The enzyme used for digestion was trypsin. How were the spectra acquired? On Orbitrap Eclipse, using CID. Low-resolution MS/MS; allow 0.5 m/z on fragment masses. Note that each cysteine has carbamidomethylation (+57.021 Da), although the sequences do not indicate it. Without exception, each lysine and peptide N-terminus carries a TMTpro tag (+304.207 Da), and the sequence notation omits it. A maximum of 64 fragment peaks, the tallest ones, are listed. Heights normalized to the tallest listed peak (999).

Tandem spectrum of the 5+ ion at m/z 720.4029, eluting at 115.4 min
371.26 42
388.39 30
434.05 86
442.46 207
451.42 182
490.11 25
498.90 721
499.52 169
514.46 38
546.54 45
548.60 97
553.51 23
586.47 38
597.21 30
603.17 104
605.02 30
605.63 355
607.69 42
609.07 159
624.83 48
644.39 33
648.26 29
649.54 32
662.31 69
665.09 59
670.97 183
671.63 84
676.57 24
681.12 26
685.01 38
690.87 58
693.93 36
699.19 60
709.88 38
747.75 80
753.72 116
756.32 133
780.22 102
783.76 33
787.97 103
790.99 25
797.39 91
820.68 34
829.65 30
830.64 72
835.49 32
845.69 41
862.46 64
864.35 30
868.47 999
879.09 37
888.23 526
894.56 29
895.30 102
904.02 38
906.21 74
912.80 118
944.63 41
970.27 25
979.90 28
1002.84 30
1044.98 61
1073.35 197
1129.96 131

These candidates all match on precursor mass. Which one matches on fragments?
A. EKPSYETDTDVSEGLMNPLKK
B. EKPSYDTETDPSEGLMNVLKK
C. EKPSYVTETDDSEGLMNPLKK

Selected: B, EKPSYDTETDPSEGLMNVLKK.

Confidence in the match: near certain, 99%
Marked peaks:
* 451.42 = y1
* 442.46 = y2(2+)
* 498.90 = y3(2+)
* 548.60 = y4(2+)
* 605.63 = y5(2+)
* 670.97 = y6(2+)
* 756.32 = y8(2+)
* 912.80 = y11(2+)
* 609.07 = y11(3+)
* 970.27 = y12(2+)
* 780.22 = b8(2+)
* 888.23 = b10(2+)
* 1073.35 = b14(2+)
* 1129.96 = b15(2+)
* 434.05 = b2(2+) or b1